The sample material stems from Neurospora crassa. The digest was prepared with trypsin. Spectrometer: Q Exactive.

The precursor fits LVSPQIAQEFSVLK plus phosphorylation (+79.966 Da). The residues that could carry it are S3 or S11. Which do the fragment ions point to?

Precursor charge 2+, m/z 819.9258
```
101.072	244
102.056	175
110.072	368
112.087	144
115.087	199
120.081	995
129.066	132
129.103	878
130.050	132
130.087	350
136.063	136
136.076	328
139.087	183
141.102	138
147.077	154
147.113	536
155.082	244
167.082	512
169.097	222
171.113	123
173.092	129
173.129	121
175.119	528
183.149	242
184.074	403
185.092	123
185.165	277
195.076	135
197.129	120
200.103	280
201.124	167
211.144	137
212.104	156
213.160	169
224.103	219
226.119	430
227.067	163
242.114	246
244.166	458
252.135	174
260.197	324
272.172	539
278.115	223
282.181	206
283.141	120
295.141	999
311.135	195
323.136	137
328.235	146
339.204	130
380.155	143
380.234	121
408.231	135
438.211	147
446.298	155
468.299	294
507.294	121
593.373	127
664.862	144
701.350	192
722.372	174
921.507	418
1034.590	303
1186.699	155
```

With the modification at S3, the peptide reads LVS[Phospho]PQIAQEFSVLK. y4 at 446.298, y8 at 921.507 and y9 at 1034.590: consistent with S3, not with S11.

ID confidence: 0.99
Interpreted peaks:
* 101.072 = immonium Q
* 102.056 = immonium E
* 120.081 = immonium F
* 129.103 = y1-H2O
* 130.087 = y1-NH3
* 147.113 = y1
* 185.165 = a2
* 213.160 = b2
* 260.197 = y2
* 282.181 = b3-H3PO4
* 339.204 = int(PQI)
* 380.155 = b3
* 446.298 = y4
* 507.294 = b5-H3PO4
* 664.862 = y12-H3PO4²⁺
* 921.507 = y8
* 1034.590 = y9